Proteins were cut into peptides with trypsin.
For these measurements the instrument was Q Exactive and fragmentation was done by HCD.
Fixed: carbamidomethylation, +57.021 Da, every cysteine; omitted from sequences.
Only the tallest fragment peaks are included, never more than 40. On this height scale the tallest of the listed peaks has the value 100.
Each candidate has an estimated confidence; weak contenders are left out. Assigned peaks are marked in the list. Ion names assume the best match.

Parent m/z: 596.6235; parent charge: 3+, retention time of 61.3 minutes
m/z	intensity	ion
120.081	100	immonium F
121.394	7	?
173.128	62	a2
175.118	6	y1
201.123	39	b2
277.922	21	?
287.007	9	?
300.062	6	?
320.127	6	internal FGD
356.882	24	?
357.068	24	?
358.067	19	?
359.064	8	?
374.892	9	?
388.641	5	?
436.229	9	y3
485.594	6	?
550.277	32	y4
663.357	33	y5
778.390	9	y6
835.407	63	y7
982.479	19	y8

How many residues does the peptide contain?
Number of residues: 15.

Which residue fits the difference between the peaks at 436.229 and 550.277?
The two peaks differ by 114.048; this matches asparagine (N), residue mass 114.043.

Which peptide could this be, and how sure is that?
* TVSIEEFFGDLNNFR - 0.99

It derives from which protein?
Protein diaphanous homolog 2 (DIAPH2, O60879), residues 985 to 999.

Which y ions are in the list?
y1, y3, y4, y5, y6, y7 and y8.